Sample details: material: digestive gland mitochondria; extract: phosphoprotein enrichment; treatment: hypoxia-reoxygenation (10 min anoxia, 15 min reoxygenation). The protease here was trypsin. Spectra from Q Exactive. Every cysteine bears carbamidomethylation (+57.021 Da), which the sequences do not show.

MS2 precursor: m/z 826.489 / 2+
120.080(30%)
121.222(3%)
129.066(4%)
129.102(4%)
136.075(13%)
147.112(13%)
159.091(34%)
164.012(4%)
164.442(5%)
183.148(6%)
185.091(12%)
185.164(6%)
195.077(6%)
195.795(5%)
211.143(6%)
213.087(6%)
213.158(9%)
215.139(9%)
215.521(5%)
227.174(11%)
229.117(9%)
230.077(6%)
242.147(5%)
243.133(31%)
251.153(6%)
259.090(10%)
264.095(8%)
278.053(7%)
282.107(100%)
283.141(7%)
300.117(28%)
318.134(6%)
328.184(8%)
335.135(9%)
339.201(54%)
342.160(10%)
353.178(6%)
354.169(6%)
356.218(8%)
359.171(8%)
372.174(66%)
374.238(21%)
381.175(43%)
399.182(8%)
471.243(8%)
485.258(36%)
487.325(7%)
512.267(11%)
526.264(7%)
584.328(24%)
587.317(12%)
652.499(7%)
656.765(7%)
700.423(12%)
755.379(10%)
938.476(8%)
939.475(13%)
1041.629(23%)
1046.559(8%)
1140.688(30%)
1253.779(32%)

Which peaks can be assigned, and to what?
147.112 = y(1) +K, 374.238 = y(3) +NL, 487.325 = y(4) +L, 700.423 = y(6) +NV, 1041.629 = y(9) +DLL, 1140.688 = y(10) +V, 1253.779 = y(11) +I, 213.087 = b(2) +DP, 300.117 = b(3) +S, 399.182 = b(4) +V, 512.267 = b(5) +I, 129.102 = y(1)-H2O, 195.077 = b(2)-H2O, 282.107 = b(3)-H2O, 381.175 = b(4)-H2O, 185.091 = a(2), 328.184 = internal-IVD

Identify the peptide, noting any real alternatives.
DPSVIVDLLNVLNLK
ID confidence: 0.99

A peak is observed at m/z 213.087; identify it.
The signal at m/z 213.087 is annotated b(2): the first 2 residues (DP), charge 1+.

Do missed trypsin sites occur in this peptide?
No missed cleavages.

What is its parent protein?
Katanin p80 WD40 repeat-containing subunit B1 (KATNB1, A0A8S3SFX0), residues 533 to 547.

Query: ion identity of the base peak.
Peak at m/z 282.107, assigned b(3)-H2O: the first 3 residues (DPS), charge 1+ after loss of water.